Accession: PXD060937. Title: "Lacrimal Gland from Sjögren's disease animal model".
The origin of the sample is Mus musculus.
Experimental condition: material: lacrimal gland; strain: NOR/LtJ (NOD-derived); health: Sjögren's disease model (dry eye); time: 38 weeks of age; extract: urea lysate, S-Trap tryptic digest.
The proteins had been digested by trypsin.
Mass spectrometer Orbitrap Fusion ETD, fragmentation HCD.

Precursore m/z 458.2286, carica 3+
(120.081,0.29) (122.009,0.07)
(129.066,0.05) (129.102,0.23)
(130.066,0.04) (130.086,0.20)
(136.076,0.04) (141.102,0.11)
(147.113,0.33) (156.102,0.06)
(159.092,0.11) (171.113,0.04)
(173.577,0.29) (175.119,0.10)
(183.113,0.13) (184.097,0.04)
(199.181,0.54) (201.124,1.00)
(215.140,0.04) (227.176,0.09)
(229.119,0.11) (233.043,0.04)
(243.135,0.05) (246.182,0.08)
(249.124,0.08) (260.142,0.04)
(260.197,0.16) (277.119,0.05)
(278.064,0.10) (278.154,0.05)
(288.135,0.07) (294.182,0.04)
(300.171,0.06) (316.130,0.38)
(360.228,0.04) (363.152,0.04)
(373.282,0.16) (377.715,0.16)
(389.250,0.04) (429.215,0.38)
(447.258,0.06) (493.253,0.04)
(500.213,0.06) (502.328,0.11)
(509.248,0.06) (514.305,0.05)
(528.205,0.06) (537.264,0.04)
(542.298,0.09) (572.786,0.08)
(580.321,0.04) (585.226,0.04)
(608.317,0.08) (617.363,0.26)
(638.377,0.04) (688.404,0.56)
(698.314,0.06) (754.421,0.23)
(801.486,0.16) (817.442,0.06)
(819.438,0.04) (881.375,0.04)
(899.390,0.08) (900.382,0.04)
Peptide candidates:
1. DLAGC[+45.9877]IHGLSNVK (confident, 99%)
Chemical formula: C57H97N17O18S2; Calculated monoisotopic mass: 1371.6639 Da; Bonds covered: 8 of 12; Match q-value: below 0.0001; Protein match: Isocitrate dehydrogenase [NADP], mitochondrial (Idh2, P54071); Species: Mus musculus; Observed mass: 1371.664 Da
Identified fragments:
  147.113 y(1)
  246.182 y(2)
  360.228 y(3)
  447.258 y(4)
  617.363 y(6)
  754.421 y(7)
  377.715 y(7)^2+
  537.264 y(10)^2+
  572.786 y(11)^2+
  229.119 b(2)
  129.102 y(1)-H2O
  130.086 y(1)-NH3
  201.124 a(2)
  278.064 internal AGC[+45.9877]